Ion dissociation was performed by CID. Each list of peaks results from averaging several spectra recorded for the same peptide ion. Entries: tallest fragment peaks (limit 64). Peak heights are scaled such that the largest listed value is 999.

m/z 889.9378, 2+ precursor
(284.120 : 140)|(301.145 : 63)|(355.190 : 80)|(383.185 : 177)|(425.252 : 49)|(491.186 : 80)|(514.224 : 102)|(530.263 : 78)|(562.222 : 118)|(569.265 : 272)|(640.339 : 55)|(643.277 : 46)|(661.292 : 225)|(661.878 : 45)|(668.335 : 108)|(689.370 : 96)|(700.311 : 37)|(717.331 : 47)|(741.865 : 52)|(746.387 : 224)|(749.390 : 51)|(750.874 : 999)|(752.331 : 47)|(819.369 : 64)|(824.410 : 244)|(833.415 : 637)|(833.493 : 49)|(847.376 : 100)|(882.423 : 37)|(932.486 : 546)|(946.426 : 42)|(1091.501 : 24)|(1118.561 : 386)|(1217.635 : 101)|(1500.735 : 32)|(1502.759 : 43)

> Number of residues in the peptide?
It contains 15 residues.

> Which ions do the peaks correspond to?
y(3) 425.252 | y(5) 689.370 | y(6) 746.387 | y(7) 833.415 | y(8) 932.486 | y(9) 1118.561 | y(10) 1217.635 | y(13) 1500.735 | y(13)^2 750.874 | y(14)^2 824.410 | b(4) 491.186 | b(5) 562.222 | b(6) 661.292 | b(7) 847.376 | b(8) 946.426 | y(13)-H2O^2 741.865 | b(6)-H2O 643.277 | a(7) 819.369 | int(PDA) 284.120 | int(PDAV) 383.185 | int(PDAVW) 569.265 | int(PDAVWV) 668.335

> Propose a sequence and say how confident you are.
MFPDAVWVSGTYLHR - very strong

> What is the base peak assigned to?
What appears at m/z 750.874 is y(13)^2, namely the last 13 residues (PDAVWVSGTYLHR), charge 2+.